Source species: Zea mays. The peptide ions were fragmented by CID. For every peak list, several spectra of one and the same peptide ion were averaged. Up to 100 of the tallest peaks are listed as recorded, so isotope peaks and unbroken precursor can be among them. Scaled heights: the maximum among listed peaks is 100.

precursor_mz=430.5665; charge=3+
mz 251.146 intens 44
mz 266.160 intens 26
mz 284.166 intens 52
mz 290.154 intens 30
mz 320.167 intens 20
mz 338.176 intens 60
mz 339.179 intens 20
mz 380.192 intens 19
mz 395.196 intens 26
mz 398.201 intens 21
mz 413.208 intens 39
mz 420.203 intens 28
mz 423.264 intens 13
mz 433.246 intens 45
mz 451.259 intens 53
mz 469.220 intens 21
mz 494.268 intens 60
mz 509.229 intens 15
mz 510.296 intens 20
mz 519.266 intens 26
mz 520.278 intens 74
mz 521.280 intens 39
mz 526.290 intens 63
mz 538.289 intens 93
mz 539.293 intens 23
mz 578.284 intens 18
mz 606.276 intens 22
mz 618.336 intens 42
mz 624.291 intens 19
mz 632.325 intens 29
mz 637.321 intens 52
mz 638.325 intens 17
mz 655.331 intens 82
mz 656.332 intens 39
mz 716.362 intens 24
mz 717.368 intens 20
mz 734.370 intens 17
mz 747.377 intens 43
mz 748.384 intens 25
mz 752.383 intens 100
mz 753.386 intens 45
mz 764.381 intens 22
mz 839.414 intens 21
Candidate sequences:
1. HLSLSPEIEHK (prob. 0.99)
Mods: none; Elemental formula: C57H92N16O18; Bond coverage: 8 of 10
Peak annotations: y6 at 752.38 | b5 at 538.29 | y5 at 655.33 | y4 at 526.29 | b3 at 338.18 | b4 at 451.26 | y5-H2O at 637.32 | y2 at 284.17 | b4-H2O at 433.25 | y6 13C at 753.39 | b2 at 251.15 | y3 at 413.21 | y5 13C at 656.33 | y7²⁺ at 420.20 | y2-H2O at 266.16 | y3-H2O at 395.20 | b5 13C at 539.29 | b7 at 764.38 | int. PEIEH at 606.28 | int. PEIE at 469.22 | y7 at 839.41 | a5 at 510.30 | b3 13C at 339.18 | b3-H2O at 320.17 | int. IEH at 380.19 | y5-H2O 13C at 638.33 | y6-H2O at 734.37 | int. EIEH at 509.23 | a4 at 423.26